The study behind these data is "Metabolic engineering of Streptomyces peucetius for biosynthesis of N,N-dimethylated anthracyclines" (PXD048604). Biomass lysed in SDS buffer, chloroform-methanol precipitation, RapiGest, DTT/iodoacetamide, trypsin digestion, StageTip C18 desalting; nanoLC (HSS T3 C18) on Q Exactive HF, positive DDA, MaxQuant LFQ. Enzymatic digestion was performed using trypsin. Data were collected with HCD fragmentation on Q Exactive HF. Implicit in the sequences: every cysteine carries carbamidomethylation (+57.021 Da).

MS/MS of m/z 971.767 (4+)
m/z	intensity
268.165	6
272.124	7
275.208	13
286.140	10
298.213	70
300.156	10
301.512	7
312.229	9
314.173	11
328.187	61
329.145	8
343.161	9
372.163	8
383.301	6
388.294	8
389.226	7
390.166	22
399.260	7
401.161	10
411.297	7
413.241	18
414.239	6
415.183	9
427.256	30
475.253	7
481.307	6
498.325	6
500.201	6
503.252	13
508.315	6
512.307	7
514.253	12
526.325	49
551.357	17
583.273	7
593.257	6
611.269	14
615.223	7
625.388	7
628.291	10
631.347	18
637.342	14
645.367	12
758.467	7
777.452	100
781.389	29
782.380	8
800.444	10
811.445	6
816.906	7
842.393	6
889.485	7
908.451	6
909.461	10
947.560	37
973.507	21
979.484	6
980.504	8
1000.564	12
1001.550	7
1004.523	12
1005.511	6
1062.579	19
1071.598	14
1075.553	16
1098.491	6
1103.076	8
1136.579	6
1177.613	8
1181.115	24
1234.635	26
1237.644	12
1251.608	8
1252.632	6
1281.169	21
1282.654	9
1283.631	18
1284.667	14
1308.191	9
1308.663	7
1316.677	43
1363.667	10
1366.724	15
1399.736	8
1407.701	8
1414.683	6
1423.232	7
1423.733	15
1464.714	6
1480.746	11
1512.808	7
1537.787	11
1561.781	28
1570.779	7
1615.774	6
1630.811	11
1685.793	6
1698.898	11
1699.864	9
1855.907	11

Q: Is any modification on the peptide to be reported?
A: No, there is none to report.

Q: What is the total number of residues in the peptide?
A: 37 amino acid residues.

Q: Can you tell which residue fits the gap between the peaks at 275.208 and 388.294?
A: Observed difference: 113.086. Matching residue: leucine or isoleucine (L/I). Residue mass: 113.084.

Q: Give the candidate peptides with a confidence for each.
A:
* VVVLDVGELDNVASLGVRPVGYAPTEGDDGIPEYLKK (confidence 99%)

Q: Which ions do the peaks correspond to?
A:
- 268.17: internal-GIP
- 272.12: internal-DVG
- 275.21: y2
- 286.14: internal-VGE
- 298.21: b3
- 300.16: internal-GEL
- 312.23: internal-VVL
- 328.19: internal-VLD
- 329.15: internal-DNV
- 343.16: internal-LDN
- 383.30: a4
- 388.29: y3
- 389.23: y6(2+)
- 390.17: internal-PEY
- 411.30: b4
- 415.18: internal-GELD
- 427.26: internal-VVLD
- 498.33: a5
- 500.20: internal-PTEGD
- 503.25: internal-IPEY
- 508.32: b5-H2O
- 526.33: b5
- 551.36: y4
- 615.22: internal-PTEGDD
- 625.39: b6
- 631.35: internal-PEYLK
- 777.45: y6
- 781.39: y14(2+)
- 811.45: b8
- 816.91: y15(2+)
- 947.56: y8
- 1062.58: y9
- 1103.08: y20(2+)
- 1136.58: b11-NH3
- 1177.61: y10
- 1181.12: y22(2+)
- 1234.64: y11
- 1237.64: y23(2+)
- 1281.17: y24(2+)
- 1308.19: y25-NH3(2+)
- 1316.68: y25(2+)
- 1363.67: y12
- 1423.23: y27(2+)
- 1423.73: y27(2+)+i
- 1464.71: y13
- 1480.75: y28(2+)
- 1561.78: y14
- 1615.77: y15-NH3

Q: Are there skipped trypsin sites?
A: 1, after K36.

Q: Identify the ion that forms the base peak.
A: The ion y6 gives the peak at m/z 777.452; it corresponds to the last 6 residues (PEYLKK), charge 1+.